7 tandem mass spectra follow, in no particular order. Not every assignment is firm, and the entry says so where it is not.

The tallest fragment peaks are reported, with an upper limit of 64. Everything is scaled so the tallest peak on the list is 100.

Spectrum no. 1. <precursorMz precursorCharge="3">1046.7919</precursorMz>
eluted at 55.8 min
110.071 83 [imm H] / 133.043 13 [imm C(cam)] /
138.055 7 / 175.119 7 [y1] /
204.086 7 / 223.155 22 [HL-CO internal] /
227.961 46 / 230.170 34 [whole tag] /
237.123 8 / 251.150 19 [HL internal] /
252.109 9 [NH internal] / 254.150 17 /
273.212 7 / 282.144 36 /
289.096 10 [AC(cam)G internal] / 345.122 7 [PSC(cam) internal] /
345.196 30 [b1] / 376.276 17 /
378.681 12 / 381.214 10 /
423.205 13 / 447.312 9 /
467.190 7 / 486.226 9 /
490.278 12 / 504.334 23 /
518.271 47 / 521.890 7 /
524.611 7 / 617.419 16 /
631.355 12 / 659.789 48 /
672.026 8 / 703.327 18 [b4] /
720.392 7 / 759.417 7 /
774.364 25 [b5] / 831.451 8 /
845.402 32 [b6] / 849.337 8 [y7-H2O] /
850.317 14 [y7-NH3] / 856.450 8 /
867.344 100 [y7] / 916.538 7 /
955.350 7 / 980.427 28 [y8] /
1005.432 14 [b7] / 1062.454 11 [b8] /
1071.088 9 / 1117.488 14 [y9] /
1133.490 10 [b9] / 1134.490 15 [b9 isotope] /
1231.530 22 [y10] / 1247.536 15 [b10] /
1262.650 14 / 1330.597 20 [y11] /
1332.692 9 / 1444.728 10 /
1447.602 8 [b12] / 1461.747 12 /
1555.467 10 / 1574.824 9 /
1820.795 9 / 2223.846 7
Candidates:
1. (tmt)-DPC(cam)TAAC(cam)GANAEC(cam)TVVNHLPSC(cam)SC(cam)TR isolated at M+1 (0.99)

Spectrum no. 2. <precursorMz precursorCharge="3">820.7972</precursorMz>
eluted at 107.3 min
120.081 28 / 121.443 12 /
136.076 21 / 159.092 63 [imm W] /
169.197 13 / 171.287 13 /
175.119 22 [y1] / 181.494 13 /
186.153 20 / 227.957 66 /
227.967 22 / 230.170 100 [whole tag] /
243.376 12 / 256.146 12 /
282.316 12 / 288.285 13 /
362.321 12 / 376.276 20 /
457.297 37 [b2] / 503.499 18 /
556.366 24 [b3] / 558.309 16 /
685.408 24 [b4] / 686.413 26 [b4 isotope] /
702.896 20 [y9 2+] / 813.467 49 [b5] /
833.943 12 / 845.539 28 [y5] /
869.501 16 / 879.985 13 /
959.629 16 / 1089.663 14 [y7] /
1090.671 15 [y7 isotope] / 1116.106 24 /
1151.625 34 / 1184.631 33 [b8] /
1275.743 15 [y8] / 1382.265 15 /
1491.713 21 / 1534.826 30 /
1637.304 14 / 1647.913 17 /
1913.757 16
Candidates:
1. (tmt)-INVEQIEEWMIAELK(tmt)R isolated at M+1 (0.99)

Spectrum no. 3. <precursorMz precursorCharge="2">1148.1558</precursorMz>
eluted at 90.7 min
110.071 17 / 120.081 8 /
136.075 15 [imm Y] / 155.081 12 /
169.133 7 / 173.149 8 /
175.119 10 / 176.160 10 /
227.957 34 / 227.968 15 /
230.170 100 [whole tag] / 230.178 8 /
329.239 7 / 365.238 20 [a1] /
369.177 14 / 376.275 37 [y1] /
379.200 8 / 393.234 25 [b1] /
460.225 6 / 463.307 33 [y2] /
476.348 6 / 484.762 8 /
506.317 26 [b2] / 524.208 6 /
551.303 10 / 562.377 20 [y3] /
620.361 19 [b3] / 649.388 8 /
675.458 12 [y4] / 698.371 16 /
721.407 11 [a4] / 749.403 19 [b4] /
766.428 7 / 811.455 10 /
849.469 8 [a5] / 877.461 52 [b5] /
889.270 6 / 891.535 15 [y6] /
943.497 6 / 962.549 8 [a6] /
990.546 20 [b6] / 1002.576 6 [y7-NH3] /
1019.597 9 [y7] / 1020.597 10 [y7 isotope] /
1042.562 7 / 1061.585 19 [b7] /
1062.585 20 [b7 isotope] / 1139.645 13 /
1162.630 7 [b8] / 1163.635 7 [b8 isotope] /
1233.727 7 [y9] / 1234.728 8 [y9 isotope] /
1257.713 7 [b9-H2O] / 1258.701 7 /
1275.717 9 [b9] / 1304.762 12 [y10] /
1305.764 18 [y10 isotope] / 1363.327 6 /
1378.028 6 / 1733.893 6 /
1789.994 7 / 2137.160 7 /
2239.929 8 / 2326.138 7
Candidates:
1. (tmt)-YLNEQIATLQSELVSK(tmt) isolated at M+1 (0.99)

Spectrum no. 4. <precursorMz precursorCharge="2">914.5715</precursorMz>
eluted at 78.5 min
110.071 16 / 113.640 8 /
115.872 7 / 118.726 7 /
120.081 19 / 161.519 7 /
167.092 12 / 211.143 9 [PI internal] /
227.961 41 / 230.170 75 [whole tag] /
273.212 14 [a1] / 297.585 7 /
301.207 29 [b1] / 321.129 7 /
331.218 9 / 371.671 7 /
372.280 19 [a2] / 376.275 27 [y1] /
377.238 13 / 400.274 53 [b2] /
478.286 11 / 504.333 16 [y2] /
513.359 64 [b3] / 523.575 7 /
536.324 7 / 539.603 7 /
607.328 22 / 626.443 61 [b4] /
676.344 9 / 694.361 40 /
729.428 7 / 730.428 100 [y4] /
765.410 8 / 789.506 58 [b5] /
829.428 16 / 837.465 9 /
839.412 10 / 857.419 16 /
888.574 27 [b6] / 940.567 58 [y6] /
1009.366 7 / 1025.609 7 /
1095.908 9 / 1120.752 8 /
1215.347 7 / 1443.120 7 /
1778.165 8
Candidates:
1. (tmt)-AVIIYVPIPQ(deam)QK(tmt) (0.90)

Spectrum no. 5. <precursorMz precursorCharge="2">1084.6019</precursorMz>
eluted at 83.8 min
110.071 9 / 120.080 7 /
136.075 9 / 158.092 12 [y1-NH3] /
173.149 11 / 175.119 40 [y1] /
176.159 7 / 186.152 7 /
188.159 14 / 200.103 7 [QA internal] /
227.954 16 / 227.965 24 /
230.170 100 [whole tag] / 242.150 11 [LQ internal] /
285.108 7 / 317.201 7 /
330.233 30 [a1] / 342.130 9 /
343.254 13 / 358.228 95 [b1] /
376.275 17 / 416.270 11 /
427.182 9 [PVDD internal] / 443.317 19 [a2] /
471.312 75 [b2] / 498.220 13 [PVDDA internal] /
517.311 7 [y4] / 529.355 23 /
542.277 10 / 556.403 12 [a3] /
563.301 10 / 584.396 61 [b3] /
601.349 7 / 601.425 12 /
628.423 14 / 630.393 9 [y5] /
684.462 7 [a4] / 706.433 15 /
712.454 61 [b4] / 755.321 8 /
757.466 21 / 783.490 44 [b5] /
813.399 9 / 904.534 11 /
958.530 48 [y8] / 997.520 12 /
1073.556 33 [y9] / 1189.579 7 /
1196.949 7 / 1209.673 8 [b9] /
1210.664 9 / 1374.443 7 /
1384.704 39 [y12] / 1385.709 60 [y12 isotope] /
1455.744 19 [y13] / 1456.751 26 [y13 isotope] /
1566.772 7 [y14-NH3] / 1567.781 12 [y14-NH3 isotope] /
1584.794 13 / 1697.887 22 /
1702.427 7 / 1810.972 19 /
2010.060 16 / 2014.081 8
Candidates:
1. (tmt)-QLLQAPVDDAQEILQTR isolated at M+1 (0.99)

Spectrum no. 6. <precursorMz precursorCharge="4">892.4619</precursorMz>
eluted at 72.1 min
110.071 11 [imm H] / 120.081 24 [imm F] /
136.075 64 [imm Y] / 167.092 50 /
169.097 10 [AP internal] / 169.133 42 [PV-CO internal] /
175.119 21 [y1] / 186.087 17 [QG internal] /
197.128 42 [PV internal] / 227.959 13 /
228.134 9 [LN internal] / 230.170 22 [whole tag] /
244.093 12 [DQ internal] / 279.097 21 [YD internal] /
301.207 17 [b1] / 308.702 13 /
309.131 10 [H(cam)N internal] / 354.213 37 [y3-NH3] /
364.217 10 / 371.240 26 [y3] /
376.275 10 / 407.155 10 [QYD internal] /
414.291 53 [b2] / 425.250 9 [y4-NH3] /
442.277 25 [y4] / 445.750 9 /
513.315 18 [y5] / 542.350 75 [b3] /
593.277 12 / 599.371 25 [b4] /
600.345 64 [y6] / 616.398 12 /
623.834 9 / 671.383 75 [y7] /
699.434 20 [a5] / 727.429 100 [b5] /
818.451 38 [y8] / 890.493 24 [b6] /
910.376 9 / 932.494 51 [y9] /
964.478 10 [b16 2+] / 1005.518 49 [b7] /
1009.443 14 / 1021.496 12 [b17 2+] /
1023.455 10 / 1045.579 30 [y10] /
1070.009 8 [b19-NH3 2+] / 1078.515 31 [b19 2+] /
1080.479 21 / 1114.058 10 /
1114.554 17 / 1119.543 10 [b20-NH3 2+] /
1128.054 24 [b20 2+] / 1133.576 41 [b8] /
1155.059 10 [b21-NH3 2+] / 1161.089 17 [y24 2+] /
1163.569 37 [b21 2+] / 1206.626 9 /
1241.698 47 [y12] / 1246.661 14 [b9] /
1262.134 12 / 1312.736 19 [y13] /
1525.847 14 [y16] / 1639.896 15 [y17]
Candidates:
1. (tmt)-AIQGQYDQLGGSSQAH(cam)NGGVAPVLNFASAAPVR (0.65)
2. anything else (0.35)

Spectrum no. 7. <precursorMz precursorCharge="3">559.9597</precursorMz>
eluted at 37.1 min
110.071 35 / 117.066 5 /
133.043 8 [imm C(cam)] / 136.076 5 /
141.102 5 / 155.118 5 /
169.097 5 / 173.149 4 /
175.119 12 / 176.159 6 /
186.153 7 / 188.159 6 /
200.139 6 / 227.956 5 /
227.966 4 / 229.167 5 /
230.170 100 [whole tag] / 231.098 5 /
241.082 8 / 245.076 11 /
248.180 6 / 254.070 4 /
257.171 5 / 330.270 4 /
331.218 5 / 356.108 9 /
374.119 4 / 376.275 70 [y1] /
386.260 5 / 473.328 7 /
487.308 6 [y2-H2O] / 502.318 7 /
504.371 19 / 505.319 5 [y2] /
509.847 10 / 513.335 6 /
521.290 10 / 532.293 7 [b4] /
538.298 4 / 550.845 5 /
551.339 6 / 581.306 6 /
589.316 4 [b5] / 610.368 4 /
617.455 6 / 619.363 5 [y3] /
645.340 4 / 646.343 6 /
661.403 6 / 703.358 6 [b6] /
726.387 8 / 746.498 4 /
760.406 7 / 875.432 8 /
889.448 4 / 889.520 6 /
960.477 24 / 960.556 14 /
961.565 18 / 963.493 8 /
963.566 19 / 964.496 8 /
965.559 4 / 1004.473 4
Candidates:
1. (tmt)-SAGSGNC(cam)PVNQ(deam)K(tmt) (0.50)
2. anything else (0.50)

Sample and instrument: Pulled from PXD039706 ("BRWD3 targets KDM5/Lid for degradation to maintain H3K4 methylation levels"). The sample derives from Drosophila melanogaster. Conditions of this sample: material: embryos; time: 18-24 h after egg laying; extract: anti-HA immunoprecipitation; mixed conditions: BRWD3-HA IP and Oregon-R control IP, 3 replicates each. Digest: trypsin. The instrument was Orbitrap Fusion, and the fragmentation method was HCD.